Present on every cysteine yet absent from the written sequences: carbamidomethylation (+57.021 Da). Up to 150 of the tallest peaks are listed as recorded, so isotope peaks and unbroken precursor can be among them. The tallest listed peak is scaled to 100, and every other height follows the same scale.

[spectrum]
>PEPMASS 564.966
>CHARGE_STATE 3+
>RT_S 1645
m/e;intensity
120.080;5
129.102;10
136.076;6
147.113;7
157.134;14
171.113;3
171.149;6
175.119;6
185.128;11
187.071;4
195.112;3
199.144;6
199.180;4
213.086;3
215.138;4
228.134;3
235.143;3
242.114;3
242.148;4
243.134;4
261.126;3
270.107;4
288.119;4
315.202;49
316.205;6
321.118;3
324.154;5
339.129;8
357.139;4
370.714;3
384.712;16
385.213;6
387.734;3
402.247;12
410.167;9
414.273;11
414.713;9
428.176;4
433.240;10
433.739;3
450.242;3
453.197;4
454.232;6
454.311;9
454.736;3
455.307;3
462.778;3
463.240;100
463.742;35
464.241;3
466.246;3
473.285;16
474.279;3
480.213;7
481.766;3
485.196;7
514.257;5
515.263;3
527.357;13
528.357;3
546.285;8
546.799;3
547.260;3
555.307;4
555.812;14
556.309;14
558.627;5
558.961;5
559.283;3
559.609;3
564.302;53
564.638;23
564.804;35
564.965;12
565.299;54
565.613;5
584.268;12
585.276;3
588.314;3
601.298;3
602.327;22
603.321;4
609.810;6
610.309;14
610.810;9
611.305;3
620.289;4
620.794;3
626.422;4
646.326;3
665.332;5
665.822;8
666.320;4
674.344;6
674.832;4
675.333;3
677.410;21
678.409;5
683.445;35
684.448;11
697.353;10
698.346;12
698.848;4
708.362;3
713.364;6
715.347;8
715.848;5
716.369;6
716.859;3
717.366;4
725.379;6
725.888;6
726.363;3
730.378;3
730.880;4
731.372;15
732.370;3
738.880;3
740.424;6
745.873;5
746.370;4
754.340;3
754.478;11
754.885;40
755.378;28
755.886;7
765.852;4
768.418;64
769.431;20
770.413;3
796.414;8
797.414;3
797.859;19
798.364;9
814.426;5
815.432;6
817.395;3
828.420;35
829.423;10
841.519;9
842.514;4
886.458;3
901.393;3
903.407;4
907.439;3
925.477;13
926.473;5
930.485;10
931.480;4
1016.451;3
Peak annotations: y1+ +R 175.119; y4+ +GAV 402.247; y5+ +A 473.285; y6+ +E 602.327; y7+ +E 731.372; y8+ +P 828.420; y8++ 414.713; y9+ +P 925.477; y9++ 463.240; y12++ +PGC 620.289; y13++ +R 698.346; y14++ +L 754.885; b2+ +AL 185.128; b4+ +LR 454.311; b7+ +PGC 768.418; b7++ 384.712; b8++ +P 433.240; b9++ +P 481.766; b10++ +E 546.285; b12++ +EA 646.326; b13++ +G 674.832; y7-H2O+ 713.364; y9-H2O++ 454.232; y14-H2O++ 745.873; b13-H2O++ 665.822; a2+ 157.134; a7+ 740.424; parent-NH3+++ 559.283; parent+++ 564.965; internal-AV 171.113; internal-PP 195.112; internal-GAV 228.134; internal-PPE 324.154; internal-PPEE 453.197; b7++ M+1 385.213; b8++ M+1 433.739; y9-H2O++ M+1 454.736; y9++ M+1 463.742; y9++ M+2 464.241; y12++ M+1 620.794; b13-H2O++ M+1 666.320; b13++ M+1 675.333; y13++ M+1 698.848; y7+ M+1 732.370; y14-H2O++ M+1 746.370; y8+ M+1 829.423; y9+ M+1 926.473
Top candidate: ALLRPGCPPEEAGAVR, secure
Modified residues: only the fixed ones
Theoretical neutral mass: 1691.8777 Da
Explained intensity: 41%
Bond coverage: 11 of 15
Residues whose order the peaks leave open: A1-L2, P5-C7, A14-V15

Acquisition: Conditions of this sample: run type: standard. Precursor fragmentation: HCD. No biological sample was used; the peptides were synthesised.